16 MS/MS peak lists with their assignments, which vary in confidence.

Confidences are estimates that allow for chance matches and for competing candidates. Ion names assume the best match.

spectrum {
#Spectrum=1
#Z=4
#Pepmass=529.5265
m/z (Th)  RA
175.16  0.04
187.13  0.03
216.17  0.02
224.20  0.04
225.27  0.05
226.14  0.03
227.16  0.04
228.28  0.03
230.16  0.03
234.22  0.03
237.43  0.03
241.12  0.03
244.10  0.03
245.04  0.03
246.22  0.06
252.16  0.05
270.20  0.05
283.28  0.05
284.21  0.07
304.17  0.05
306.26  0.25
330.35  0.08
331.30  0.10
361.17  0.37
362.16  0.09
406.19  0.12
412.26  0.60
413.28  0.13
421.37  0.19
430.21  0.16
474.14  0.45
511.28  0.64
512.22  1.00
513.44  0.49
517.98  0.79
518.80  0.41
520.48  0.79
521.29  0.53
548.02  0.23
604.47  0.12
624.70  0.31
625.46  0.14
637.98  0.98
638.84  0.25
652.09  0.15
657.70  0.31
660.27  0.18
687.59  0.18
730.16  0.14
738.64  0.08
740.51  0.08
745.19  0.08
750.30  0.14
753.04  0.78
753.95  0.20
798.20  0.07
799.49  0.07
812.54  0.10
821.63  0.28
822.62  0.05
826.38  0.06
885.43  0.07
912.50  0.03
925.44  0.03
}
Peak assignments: none made
Proposed sequence: none found

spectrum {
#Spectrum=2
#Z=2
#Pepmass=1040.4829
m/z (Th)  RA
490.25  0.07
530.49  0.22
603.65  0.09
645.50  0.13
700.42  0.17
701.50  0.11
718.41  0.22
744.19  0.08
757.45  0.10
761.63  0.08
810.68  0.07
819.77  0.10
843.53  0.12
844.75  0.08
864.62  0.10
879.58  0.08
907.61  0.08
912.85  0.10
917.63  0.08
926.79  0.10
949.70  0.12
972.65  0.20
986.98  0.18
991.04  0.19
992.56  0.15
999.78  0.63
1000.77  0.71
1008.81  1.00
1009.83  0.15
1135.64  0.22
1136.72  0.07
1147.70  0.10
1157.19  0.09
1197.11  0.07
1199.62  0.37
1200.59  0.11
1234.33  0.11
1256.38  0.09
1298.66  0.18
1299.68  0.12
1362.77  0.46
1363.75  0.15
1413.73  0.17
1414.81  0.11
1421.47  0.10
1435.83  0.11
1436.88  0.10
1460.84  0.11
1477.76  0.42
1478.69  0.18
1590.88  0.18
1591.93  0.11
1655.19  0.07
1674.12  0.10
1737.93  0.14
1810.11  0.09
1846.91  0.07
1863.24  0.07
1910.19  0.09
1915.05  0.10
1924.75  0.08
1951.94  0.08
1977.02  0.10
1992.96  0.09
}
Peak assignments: y5 530.49 | y6 +D 645.50 | y8 +M[+15.9949]D 907.61 | y10 +YE 1199.62 | y11 +Y 1362.77 | y12 +D 1477.76 | y13 +I 1590.88 | y14 +F 1737.93 | b4 490.25 | b6 +ID 718.41 | b11 1435.83 | b6-H2O 700.42 | b7-NH3 864.62 | y10 13C 1200.59 | y11 13C 1363.75 | b11 13C 1436.88 | y12 13C 1478.69 | y13 13C 1591.93
Proposed sequence: [+42.0106]-KTAFIDYYEM[+15.9949]DDALQAK [0.80]

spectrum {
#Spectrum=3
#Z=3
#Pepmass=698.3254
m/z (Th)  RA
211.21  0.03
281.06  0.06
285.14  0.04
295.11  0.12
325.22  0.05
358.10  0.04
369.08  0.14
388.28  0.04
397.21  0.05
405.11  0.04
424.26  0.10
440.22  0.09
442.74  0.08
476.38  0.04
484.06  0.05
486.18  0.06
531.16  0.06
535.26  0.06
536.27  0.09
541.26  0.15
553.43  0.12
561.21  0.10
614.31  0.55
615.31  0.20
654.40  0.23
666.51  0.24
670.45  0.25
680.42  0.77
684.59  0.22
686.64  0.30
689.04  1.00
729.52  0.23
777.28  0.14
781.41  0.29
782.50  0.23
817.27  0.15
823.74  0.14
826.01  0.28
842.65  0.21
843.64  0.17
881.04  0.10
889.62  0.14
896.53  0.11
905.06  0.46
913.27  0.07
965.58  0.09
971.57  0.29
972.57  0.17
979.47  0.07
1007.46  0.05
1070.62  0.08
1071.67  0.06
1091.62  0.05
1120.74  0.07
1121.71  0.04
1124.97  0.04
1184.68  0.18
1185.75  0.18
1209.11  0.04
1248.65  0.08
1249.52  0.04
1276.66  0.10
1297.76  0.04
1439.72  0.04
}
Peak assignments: none made
Proposed sequence: no confident match

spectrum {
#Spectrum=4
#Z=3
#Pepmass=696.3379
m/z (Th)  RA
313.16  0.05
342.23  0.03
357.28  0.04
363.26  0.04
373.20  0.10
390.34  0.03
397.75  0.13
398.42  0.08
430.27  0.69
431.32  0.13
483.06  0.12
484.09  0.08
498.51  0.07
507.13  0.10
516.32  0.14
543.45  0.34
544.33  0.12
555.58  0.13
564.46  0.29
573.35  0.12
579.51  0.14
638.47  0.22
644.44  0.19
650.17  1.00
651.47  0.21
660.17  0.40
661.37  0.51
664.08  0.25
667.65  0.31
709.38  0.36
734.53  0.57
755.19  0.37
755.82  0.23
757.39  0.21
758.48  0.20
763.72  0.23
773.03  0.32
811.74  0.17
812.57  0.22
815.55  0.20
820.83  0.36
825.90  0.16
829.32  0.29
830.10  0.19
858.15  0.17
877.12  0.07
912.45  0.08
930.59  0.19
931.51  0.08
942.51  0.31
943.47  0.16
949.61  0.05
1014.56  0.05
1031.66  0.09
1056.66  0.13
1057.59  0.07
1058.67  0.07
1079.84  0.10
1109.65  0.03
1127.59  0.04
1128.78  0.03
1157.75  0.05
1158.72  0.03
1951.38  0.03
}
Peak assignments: y3 +PTR 373.20 | y4 +G 430.27 | y5 +I 543.45 | y6 +T 644.44 | y8 +GG 758.48 | y9 +G 815.55 | y10 +N[+0.9840] 930.59 | y11 +T 1031.66 | y11^2+ 516.32 | y12^2+ +N 573.35 | b3 +KLD 357.28 | b9 942.51 | b10 +N 1056.66 | b11 +T 1157.75 | b11^2+ 579.51 | b16^2+ 773.03 | b18^2+ +IG 858.15 | y10-H2O 912.45 | y11-NH3 1014.56 | y12-H2O 1127.59 | y12-H2O^2+ 564.46 | b17^2+ or b8 829.32 | y4 13C 431.32 | y5 13C 544.33 | y10 13C 931.51 | b9 13C 943.47 | b10 13C 1057.59 | y12-H2O 13C 1128.78 | b11 13C 1158.72
Proposed sequence: KLDENGN[+0.9840]GLNTN[+0.9840]GGGTIGPTR [0.45]; else KLDEN[+0.9840]GNGLNTN[+0.9840]GGGTIGPTR [0.45]
Same sequence; the site is what is uncertain.
From protein: UBP1-associated protein 2C (UBA2C, Q9LKA4); Position in protein: 8-28

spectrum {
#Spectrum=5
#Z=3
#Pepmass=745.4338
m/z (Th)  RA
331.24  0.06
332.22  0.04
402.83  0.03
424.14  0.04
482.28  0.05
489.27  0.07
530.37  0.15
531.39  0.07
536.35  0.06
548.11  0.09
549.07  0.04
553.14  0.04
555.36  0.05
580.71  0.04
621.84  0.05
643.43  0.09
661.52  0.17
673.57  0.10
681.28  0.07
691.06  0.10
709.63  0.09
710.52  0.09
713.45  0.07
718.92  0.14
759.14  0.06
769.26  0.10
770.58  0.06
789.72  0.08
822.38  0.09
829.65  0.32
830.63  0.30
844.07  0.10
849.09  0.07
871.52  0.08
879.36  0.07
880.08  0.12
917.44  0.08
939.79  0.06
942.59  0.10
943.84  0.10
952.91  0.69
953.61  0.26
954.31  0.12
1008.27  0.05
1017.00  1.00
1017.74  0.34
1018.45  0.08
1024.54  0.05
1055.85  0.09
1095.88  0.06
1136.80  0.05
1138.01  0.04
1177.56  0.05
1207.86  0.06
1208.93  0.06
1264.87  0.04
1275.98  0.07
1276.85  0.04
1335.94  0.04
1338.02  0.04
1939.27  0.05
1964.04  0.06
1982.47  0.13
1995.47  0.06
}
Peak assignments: y4 530.37 | y5 +L 643.43 | y8 +SLV 942.59 | y9 +I 1055.85 | y15^2+ 880.08 | y14-H2O^2+ 789.72 | b15-H2O^2+ 844.07 | y15-NH3^2+ or y15-H2O^2+ 871.52 | y4 13C 531.39
Proposed sequence: FAQEYLLAKDISLVLNIKR [0.25]; else LQATLQLAAALLQQIQQAKPS [0.15]
More than one sequence is compatible with the scan.

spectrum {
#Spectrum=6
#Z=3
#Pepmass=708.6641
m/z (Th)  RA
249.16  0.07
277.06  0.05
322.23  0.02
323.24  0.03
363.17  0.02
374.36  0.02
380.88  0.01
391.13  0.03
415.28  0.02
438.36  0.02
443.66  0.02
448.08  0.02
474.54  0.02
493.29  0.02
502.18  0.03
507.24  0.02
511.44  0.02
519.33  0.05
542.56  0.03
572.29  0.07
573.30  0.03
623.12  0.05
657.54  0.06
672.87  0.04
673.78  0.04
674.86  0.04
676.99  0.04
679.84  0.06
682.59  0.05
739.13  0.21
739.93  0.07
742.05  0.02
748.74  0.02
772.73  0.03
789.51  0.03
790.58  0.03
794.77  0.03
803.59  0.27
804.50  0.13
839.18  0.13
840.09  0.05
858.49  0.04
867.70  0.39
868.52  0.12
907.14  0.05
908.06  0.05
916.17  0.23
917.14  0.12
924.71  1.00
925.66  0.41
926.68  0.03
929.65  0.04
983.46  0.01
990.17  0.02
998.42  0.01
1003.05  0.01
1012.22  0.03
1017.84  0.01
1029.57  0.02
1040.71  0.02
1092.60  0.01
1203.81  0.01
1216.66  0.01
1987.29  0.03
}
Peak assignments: y4 572.29 | y6^2+ +KE 415.28 | y11^2+ 657.54 | y12^2+ +Y 739.13 | y13^2+ +E 803.59 | y14^2+ +A 839.18 | y15^2+ +G 867.70 | y16^2+ +N 924.71 | b2 +[+26.0157]-SY 277.06 | b3 +N 391.13 | b4 +G 448.08 | b5 +A 519.33 | y15-H2O^2+ 858.49 | b5-NH3 502.18 | a2 249.16 | a3 363.17
Proposed sequence: [+26.0157]-SYNGAEYNDVVGKEPNWR [0.80]

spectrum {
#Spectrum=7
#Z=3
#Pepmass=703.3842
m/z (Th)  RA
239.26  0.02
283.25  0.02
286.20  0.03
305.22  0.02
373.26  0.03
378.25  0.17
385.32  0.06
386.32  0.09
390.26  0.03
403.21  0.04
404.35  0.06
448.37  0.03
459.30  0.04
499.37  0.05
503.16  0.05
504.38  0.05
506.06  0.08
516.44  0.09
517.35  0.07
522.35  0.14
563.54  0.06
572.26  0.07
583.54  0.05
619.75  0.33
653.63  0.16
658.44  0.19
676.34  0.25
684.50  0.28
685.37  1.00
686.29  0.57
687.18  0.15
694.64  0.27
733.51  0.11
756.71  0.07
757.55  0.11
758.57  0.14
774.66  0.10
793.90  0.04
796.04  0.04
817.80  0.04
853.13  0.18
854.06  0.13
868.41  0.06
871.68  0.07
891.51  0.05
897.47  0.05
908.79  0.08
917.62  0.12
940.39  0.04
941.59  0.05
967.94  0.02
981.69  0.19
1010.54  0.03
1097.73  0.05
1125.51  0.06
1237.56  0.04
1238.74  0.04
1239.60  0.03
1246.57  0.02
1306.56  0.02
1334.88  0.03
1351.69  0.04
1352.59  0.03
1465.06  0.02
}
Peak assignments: y3 +QQK 403.21 | y4 +I 516.44 | y6 +LQ 757.55 | y12^2+ 694.64 | y13^2+ +Q 758.57 | b7 868.41 | b9 +AA 1010.54 | b9^2+ 506.06 | b10 +N[+0.9840] 1125.51 | b10^2+ 563.54 | b11^2+ +L 619.75 | b12 +L 1351.69 | b12^2+ 676.34 | b16^2+ 917.62 | b17^2+ +Q 981.69 | y3-H2O 385.32 | y3-NH3 386.32 | y4-NH3 499.37 | y12-H2O^2+ 685.37 | b16-H2O^2+ or y16^2+ 908.79 | b12 13C 1352.59
Proposed sequence: YQSTLQFAAN[+0.9840]LLLQIQQK [0.60]; else YQSTLQ[+0.9840]FAANLLLQIQQK [0.20]; else YQ[+0.9840]STLQFAANLLLQIQQK [0.05]
Same sequence; the site is what is uncertain.

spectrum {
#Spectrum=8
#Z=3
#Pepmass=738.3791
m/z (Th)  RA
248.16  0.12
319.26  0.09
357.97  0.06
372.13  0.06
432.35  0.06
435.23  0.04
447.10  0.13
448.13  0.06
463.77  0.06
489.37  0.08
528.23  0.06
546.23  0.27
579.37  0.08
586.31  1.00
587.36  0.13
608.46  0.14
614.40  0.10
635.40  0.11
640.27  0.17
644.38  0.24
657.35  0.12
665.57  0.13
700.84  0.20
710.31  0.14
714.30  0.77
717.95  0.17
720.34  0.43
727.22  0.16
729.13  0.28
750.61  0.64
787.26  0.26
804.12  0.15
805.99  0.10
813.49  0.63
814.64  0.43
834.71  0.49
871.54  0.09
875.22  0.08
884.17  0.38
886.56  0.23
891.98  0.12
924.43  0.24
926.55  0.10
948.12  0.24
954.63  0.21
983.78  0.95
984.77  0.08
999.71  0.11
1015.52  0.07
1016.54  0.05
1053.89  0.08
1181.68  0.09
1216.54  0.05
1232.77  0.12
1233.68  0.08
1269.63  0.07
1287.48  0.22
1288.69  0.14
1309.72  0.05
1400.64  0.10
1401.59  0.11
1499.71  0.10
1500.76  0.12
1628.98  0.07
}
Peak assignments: none made
Proposed sequence: unidentified

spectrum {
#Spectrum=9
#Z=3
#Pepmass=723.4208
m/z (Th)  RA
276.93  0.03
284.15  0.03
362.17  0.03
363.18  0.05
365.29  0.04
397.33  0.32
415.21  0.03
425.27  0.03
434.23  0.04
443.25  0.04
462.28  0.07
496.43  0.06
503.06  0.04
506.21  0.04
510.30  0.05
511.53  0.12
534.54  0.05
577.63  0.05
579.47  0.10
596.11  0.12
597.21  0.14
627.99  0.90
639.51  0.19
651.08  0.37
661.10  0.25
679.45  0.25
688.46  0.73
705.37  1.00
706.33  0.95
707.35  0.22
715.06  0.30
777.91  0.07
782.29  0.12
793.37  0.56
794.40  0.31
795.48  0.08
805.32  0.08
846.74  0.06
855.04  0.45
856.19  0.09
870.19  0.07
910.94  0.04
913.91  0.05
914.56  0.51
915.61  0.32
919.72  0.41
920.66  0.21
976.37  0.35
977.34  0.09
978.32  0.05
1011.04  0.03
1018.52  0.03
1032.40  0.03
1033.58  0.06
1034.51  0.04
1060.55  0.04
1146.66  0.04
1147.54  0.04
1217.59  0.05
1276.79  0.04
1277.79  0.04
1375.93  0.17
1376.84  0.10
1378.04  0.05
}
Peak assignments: none made
Proposed sequence: unidentified

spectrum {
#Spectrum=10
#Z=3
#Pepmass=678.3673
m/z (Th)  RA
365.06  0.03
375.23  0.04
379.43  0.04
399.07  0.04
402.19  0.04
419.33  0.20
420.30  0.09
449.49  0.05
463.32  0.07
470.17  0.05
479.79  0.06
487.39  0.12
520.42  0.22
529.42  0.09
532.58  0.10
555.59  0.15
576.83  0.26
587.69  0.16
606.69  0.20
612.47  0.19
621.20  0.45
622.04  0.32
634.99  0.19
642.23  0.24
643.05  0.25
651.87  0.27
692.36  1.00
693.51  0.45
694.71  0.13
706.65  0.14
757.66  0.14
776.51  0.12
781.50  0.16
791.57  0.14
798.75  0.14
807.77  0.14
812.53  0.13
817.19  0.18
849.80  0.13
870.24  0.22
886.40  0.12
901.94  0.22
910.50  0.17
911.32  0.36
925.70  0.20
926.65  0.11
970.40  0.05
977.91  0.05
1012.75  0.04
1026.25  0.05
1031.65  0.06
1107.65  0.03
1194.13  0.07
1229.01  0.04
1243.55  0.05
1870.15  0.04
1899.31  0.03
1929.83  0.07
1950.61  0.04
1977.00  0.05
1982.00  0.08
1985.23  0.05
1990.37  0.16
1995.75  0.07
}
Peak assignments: y3 +PFR 419.33 | y4 +T 520.42 | y6 +AT 692.36 | y7 +V 791.57 | y10 +SDN 1107.65 | y17^2+ 910.50 | b8 812.53 | b9 +I 925.70 | b9^2+ 463.32 | b10 +S 1012.75 | b14^2+ 706.65 | b16^2+ +TT 807.77 | y3-NH3 402.19 | b11-H2O^2+ 555.59 | b12-H2O^2+ 612.47 | b16-H2O^2+ 798.75 | y5 or b12^2+ 621.20 | y6 13C 693.51 | b9 13C 926.65
Proposed sequence: IVTVDRGAISDNVATTPFR with an M+1 precursor [0.98]
Calculated mass: 2031.0749 Da; Intensity explained: 43%; From protein: Putative transcription elongation factor SPT5 homolog 1 (At4g08350, Q9STN3); Position in protein: 749-767; Stretches of unproven order: I1-V2, T3-A8, D11-N12, P17-R19

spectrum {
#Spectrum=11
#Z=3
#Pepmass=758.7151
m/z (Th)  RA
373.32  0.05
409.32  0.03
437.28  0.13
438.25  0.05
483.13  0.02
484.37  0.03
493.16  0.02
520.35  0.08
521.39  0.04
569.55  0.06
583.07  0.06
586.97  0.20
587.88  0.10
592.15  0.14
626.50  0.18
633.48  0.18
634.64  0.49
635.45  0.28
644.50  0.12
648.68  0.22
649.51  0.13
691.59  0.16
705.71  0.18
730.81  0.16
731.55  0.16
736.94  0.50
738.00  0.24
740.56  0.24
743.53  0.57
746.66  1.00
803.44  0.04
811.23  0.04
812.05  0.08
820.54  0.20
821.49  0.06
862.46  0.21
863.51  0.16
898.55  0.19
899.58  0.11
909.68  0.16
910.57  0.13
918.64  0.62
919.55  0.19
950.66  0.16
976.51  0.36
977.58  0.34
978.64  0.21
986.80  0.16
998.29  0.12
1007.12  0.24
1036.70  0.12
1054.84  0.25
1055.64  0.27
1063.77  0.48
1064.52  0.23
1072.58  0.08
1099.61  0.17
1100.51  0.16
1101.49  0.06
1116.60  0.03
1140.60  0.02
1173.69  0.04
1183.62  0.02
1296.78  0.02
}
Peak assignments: y13^2+ 644.50 | y18^2+ 950.66 | y19^2+ +I 1007.12 | b4 373.32 | b10 1072.58 | b14^2+ 743.53 | b21^2+ 1063.77 | y12-NH3 1183.62
Proposed sequence: MAGIVTEPWSVAENGNPSITAK with an M+2 precursor [0.25]

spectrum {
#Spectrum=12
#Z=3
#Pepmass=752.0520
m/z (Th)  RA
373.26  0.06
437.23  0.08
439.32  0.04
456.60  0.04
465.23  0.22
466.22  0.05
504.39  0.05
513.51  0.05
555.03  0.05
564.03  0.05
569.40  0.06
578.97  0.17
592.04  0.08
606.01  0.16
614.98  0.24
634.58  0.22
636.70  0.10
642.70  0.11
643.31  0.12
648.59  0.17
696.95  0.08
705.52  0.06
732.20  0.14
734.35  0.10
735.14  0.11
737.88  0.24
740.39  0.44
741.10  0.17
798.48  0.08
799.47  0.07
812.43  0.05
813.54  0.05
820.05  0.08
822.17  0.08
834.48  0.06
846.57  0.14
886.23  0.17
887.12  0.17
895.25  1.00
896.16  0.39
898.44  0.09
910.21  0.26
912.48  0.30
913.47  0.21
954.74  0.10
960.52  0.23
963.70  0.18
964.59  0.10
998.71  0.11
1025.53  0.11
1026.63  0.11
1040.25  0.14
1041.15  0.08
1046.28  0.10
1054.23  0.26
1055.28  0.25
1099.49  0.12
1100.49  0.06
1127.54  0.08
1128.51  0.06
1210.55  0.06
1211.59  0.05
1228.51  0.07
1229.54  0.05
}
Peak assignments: y5 634.58 | y6 +A 705.52 | y7 +E 834.48 | y8 +E 963.70 | y9^2+ +Y 564.03 | y12^2+ +KIT 735.14 | b15^3+ 578.97 | b18^2+ +MTL 1040.25 | y9-H2O^2+ 555.03 | y8 13C 964.59
Proposed sequence: VKIEDAEKITYEEANMTLR with an M+1 precursor [0.99]
Calculated mass: 2252.1358 Da; Intensity explained: 13%; From protein: Putative pentacyclic triterpene synthase 7 (PEN7, Q9LS68); Position in protein: 82-100; Stretches of unproven order: V1-E7, K8-T10, M16-L18

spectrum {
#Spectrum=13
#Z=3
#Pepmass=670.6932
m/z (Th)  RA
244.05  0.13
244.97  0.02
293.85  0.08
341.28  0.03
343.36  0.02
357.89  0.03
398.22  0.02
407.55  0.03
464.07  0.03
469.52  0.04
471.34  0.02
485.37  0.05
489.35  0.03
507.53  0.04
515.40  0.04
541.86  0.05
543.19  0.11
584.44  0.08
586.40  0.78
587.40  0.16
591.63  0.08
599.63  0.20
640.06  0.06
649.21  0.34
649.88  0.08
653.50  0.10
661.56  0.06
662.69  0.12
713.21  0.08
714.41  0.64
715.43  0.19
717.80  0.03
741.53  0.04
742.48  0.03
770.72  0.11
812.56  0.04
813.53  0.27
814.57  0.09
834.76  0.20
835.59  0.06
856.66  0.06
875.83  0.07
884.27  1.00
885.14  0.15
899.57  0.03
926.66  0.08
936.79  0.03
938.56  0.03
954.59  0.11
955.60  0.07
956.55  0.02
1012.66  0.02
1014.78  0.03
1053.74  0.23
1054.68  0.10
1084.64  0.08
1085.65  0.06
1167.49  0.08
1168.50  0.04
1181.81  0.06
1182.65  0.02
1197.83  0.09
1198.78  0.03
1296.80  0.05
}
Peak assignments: none made
Proposed sequence: none found

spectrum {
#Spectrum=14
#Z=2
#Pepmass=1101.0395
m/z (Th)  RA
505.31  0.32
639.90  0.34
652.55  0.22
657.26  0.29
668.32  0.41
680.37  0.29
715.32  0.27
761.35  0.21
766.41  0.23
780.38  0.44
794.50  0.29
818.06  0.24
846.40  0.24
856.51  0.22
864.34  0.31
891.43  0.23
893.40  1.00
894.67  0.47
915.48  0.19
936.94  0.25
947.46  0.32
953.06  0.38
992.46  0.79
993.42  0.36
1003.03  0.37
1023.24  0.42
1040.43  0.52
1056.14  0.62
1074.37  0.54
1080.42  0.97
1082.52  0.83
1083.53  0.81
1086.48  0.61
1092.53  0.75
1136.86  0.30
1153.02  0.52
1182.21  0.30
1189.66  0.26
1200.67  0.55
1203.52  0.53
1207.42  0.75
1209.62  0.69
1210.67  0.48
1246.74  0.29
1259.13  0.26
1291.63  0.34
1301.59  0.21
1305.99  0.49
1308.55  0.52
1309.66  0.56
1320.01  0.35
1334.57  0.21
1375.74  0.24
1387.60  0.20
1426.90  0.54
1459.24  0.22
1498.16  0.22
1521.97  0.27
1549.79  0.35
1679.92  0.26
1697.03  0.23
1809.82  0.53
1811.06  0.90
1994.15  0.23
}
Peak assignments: y4 505.31 | y6 +FQ 780.38 | y7 +L 893.40 | y16^2+ 1003.03 | b10 1207.42 | b11 +T 1308.55 | b14 +LFQ 1697.03 | b15 +N 1811.06 | y11-NH3 1387.60 | b10-H2O 1189.66 | b14-NH3 1679.92 | a8 856.51
Proposed sequence: VPIMLRSSYC[+57.0215]TLFQNS[+27.9949]EK [0.35]

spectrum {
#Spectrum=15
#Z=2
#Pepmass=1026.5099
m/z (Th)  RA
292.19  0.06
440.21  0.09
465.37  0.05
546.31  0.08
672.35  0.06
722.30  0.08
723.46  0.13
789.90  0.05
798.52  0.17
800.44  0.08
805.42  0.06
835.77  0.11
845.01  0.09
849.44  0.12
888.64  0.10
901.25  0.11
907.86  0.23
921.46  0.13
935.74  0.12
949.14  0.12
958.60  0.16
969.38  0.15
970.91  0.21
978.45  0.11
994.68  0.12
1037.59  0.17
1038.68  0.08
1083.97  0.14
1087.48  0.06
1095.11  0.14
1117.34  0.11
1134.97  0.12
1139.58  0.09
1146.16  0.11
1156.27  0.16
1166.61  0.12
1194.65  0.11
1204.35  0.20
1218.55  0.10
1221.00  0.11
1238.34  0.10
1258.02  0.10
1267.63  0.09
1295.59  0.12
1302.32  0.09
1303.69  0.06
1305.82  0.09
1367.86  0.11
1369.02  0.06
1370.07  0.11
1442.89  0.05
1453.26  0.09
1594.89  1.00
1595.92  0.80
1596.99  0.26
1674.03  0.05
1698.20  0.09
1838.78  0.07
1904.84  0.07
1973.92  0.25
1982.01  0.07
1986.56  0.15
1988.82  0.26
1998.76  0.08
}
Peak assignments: y6 722.30 | y9 +SDL 1037.59 | y10 +E 1166.61 | y11 +T 1267.63 | y14 +PET 1594.89 | b16 1674.03 | b5-H2O 440.21 | y9 13C 1038.68 | y14 13C 1595.92
Proposed sequence: VGSLTPETTESDLTELFGR [0.90]
Calculated mass: 2051.0059 Da; Intensity explained: 28%; Termini: one end was not made by the enzyme; Stretches of unproven order: V1-T5, P6-T8, S11-L13, T14-L16, F17-R19

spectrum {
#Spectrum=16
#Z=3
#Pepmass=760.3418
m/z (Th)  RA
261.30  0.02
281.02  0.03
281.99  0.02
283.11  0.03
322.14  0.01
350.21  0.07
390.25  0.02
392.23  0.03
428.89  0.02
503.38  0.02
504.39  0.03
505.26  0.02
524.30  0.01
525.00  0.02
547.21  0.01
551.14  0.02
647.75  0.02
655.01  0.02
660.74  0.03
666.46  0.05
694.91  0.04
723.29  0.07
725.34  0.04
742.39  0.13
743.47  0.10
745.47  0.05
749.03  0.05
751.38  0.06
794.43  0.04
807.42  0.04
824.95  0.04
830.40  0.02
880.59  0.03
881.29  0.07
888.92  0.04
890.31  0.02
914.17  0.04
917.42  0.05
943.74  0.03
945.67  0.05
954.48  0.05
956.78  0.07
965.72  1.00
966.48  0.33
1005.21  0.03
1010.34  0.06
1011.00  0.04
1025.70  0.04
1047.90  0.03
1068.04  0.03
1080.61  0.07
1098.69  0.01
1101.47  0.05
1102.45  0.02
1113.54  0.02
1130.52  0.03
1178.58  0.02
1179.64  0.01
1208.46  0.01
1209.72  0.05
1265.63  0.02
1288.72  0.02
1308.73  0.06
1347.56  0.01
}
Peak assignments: y4 390.25 | y5 +L 503.38 | y6 +Y 666.46 | y7 +G 723.29 | y8 +A 794.43 | y9 +C[+57.0215] 954.48 | y10 +F 1101.47 | y18^2+ 965.72 | b3 +[+27.9949]-SAY 350.21 | b5 +PG 504.39 | b7 +QI 745.47 | b11 1178.58 | b15^2+ 807.42 | b17^2+ +YL 945.67 | y10 13C 1102.45 | b11 13C 1179.64
Proposed sequence: [+27.9949]-SAYPGQITSNMFC[+57.0215]AGYLEGGK [0.55]; else S[+27.9949]AYPGQITSNMFC[+57.0215]AGYLEGGK [0.30]
Same sequence; the site is what is uncertain.
From protein: Serine protease 1 (PRSS1, P00760); Position in protein: 173-193

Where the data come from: The biological material was derived from Arabidopsis thaliana. enzyme=trypsin. The data come from LTQ Orbitrap Velos. Fragments were measured at unit resolution, so match them within 0.5 m/z.